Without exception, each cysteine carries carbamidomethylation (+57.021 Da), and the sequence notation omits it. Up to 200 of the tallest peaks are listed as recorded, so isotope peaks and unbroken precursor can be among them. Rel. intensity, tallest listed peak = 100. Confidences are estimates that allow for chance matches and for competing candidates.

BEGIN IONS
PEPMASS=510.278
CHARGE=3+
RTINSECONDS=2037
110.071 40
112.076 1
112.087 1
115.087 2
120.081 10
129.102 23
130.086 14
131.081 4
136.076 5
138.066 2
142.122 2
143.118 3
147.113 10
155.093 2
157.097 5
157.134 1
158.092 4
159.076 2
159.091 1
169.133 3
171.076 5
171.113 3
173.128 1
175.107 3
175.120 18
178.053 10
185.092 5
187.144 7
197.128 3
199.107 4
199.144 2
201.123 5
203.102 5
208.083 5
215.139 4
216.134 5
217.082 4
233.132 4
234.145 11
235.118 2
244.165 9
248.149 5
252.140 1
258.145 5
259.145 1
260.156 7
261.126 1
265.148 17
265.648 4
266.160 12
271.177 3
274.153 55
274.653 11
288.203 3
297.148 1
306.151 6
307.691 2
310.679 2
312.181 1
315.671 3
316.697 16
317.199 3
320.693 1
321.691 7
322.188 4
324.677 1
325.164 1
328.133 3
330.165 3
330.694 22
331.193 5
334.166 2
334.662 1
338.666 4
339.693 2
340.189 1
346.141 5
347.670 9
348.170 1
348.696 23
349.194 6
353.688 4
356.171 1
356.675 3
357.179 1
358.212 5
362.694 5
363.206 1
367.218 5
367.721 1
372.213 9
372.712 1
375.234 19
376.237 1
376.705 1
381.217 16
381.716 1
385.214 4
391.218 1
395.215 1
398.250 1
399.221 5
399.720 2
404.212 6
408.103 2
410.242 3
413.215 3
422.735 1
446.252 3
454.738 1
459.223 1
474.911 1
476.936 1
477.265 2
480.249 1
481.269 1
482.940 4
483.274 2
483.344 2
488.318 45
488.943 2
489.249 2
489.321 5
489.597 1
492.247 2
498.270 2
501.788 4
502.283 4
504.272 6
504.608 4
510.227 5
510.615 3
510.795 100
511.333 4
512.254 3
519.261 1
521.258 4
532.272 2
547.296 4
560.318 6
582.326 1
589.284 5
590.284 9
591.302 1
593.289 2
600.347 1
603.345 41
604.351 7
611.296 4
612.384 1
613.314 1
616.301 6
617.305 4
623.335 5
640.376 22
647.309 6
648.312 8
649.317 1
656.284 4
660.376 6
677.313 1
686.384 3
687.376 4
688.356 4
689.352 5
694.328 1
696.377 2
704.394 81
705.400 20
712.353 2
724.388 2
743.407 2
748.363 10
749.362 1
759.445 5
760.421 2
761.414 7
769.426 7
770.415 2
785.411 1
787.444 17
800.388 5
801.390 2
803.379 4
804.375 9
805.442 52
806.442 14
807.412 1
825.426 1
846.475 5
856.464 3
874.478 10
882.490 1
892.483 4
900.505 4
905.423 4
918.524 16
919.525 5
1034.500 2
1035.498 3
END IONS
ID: HKPTM[Oxidation]LTTDLSLR
Confidence in the match: secure, 99%
Monoisotopic mass: 1527.8079 Da | Explained intensity: 40% | Source protein: Catalase-peroxidase (katG, A0A9R0NXZ1) | Taxon: Amycolatopsis mediterranei
Identified fragments: 110.071: immonium H; 112.087: immonium R-NH3; 158.092: y1-NH3; 171.113: internal PT-CO; 173.128: internal LS-CO; 175.107: internal TT-CO; 175.120: y1; 185.092: internal TT-H2O; 187.144: internal LT-CO; 197.128: internal LT-H2O; 199.107: internal PT; 201.123: internal LS; 203.102: internal TT; 215.139: internal LT; 217.082: internal TD; 233.132: internal M[Oxidation]L-CO; 248.149: b2-H2O; 261.126: internal M[Oxidation]L; 266.160: b2; 271.177: y2-NH3; 288.203: y2; 297.148: b5-H2O++; 306.151: b5++; 328.133: internal PTM[Oxidation]-H2O; 330.165: internal TDL; 346.141: internal PTM[Oxidation]; 353.688: b6-H2O++; 358.212: y3-NH3; 362.694: b6++; 375.234: y3; 376.237: y3 13C; 404.212: b7-H2O++; 413.215: b7++; 446.252: b4-H2O; 454.738: b8-H2O++; 488.318: y4; 488.943: p-CH4SO+++; 489.321: y4 13C; 504.272: p-H2O+++; 504.608: p-H2O+++ 13C; 512.254: b9-H2O++; 521.258: b9++; 547.296: b5-CH4SO; 593.289: b5-H2O; 603.345: y5; 604.351: y5 13C; 611.296: b5; 686.384: y6-H2O; 696.377: y12++; 704.394: y6; 705.400: y6 13C; 805.442: y7; 806.442: y7 13C; 807.412: b7-H2O; 825.426: b7; 900.505: y8-H2O; 918.524: y8; 919.525: y8 13C
Another precursor seems to contribute: RLQIEFSK, 2+, precursor 510.80. Ions: 147.113: y1; 234.145: y2; 398.250: b3; 511.333: b4; 623.335: y5; 640.376: b5; 787.444: b6; 874.478: b7

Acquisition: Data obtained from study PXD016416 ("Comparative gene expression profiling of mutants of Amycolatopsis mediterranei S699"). Sample: Amycolatopsis mediterranei S699. Conditions of this sample: material: cells. Enzyme: trypsin. Spectra from Q Exactive.